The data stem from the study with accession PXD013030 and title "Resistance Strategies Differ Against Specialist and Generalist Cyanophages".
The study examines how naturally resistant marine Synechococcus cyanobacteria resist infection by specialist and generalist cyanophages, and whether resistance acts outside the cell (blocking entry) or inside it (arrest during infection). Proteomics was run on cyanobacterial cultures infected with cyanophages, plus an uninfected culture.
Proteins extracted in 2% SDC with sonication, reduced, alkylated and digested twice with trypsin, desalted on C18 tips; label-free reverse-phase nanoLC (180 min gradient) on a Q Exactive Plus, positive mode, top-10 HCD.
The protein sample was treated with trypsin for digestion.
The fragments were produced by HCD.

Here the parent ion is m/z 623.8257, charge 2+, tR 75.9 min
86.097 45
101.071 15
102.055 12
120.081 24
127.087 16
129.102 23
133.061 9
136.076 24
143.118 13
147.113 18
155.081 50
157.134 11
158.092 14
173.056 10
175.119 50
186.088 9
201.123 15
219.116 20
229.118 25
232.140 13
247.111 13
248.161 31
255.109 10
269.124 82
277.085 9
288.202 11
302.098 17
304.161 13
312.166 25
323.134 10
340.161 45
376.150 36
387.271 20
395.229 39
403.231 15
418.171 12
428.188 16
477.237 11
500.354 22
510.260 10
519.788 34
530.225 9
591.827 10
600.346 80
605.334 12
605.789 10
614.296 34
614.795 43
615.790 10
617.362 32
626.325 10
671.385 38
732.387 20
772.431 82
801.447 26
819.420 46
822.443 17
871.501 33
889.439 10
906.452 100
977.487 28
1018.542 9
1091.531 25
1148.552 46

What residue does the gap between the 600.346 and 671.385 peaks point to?
A gap of 71.039 fits alanine (A), residue mass 71.037.

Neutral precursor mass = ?
Using (m/z − 1.00728) × 2, the mass is 1245.637 Da.

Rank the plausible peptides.
VEM[+15.9949]VTAPAASVR, secure, 99%

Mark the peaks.
y1 175.119
y6 600.346
y7 671.385
y8 772.431
y9 871.501
y10 1018.542
b2 229.118
b3 376.150
y1-NH3 158.092
a2 201.123
prec-CH4SO^2 591.827
imm E 102.055

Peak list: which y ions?
y1, y6, y7, y8, y9 and y10.